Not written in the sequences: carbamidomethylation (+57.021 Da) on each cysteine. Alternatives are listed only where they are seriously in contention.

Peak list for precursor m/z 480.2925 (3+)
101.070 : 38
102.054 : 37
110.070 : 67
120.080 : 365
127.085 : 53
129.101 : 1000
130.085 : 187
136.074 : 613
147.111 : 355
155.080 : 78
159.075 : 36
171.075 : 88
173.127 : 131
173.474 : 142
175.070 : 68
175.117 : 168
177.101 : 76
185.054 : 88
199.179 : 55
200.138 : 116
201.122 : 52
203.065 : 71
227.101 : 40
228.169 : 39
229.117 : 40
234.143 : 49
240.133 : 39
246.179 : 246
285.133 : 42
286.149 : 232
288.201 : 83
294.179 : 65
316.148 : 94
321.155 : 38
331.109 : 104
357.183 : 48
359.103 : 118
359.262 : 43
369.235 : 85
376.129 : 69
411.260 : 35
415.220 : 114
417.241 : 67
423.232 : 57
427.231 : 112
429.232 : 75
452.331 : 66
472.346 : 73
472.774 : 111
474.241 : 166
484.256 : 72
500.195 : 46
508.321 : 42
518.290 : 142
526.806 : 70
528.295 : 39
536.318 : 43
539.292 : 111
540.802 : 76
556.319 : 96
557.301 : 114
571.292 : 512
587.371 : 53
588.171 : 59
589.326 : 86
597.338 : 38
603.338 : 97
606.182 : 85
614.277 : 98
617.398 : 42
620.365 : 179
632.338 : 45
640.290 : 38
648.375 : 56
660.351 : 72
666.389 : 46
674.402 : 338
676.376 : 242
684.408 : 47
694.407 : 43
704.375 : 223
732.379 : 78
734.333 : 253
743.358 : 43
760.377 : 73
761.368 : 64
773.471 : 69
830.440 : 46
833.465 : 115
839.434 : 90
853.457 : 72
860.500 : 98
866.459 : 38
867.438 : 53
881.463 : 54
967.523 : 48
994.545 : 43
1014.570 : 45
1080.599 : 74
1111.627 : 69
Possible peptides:
- AKKPGPSVSDLIVK (0.99)
Modifications: none
Elemental formula: C65H115N17O19
Calculated monoisotopic mass: 1437.8555 Da
Matched intensity: 33%
Cleavages seen: 12 of 13
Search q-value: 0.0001
Source protein: Histone H1 (ROHU_023657, A0A498L675)
Measured neutral mass: 1437.856 Da
Fragment assignments:
- 147.111: y1
- 246.179: y2
- 359.262: y3
- 472.346: y4
- 587.371: y5
- 674.402: y6
- 773.471: y7
- 860.500: y8
- 1014.570: y10
- 1111.627: y11
- 556.319: y11++
- 620.365: y12++
- 684.408: y13++
- 200.138: b2
- 666.389: b7
- 967.523: b10
- 484.256: b10++
- 1080.599: b11
- 540.802: b11++
- 597.338: b12++
- 129.101: y1-H2O
- 130.085: y1-NH3
- 228.169: y2-H2O
- 648.375: b7-H2O
- 316.148: int SDL
- 429.232: int SDLI

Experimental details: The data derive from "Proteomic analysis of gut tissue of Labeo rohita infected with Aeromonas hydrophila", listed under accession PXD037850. Species: Labeo rohita. Sample conditions: material: intestine tissue; treatment: vehicle (PBS injection); time: 48 hours post infection. The protein sample was treated with trypsin for digestion. How were the spectra acquired? On Orbitrap Fusion, using HCD.